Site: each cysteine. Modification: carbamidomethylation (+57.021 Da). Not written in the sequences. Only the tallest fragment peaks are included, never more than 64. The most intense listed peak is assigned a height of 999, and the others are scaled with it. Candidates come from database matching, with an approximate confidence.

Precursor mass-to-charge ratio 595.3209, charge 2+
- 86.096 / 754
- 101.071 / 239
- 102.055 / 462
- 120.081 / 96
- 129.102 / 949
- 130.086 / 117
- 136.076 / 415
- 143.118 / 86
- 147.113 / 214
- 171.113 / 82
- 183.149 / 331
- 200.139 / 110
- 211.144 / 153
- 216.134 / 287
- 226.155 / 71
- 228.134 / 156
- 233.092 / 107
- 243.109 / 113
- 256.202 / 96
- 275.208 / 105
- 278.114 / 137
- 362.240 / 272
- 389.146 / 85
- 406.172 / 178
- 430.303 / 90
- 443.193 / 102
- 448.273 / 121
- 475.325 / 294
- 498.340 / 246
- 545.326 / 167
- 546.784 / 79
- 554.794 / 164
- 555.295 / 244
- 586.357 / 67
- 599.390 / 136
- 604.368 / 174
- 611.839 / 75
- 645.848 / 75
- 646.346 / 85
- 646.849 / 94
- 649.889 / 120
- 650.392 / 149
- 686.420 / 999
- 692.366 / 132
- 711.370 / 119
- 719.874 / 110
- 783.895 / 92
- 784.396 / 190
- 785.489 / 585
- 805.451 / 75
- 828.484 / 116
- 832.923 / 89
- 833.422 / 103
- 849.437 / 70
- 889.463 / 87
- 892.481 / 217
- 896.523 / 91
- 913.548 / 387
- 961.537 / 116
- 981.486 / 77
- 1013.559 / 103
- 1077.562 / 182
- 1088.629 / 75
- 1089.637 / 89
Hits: no peptide assigned
Precursor neutral mass: 1188.627 Da

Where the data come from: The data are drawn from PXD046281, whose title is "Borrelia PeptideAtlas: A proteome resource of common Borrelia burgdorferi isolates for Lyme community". The sample is from Borreliella burgdorferi. Sample details: run type: fraction series; strain: B31-5A4; extract: total proteome, high pH reversed-phase fractionation; fraction: fraction 7.